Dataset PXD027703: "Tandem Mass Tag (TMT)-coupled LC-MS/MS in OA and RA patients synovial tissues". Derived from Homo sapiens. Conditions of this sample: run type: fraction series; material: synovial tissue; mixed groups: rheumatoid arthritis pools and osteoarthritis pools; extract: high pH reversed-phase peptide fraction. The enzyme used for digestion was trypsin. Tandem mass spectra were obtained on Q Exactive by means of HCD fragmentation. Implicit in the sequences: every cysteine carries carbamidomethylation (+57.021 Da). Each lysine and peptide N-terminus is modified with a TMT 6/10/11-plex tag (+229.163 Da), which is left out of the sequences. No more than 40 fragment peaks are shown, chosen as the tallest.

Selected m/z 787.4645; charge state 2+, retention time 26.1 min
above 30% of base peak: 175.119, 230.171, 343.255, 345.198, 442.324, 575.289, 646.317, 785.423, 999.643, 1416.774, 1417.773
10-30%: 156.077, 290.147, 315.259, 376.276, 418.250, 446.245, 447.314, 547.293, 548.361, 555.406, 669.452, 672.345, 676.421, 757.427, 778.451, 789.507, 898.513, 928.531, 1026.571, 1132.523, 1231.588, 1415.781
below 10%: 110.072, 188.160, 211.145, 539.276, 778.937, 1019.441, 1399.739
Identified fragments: 230.171 cleaved tag; 575.289 b3+; 999.643 y7+; 785.423 b5+; 345.198 b1+; 676.421 y4+; 376.276 y1+; 898.513 b6+; 547.293 a3+; 548.361 y3+; 447.314 y2+; 446.245 b2+; 789.507 y5+; 757.427 a5+; 672.345 b4+; 418.250 a2+; 1026.571 b7+; 211.145 int PL
Peptide: DTEPLIQTAK [firm]
Elemental formula: C64[13C]8H122N14[15N]2O22 | Calculated monoisotopic mass: 1572.9129 Da | Intensity explained: 53% | Protein's organism: Homo sapiens | Neutral mass: 1572.914 Da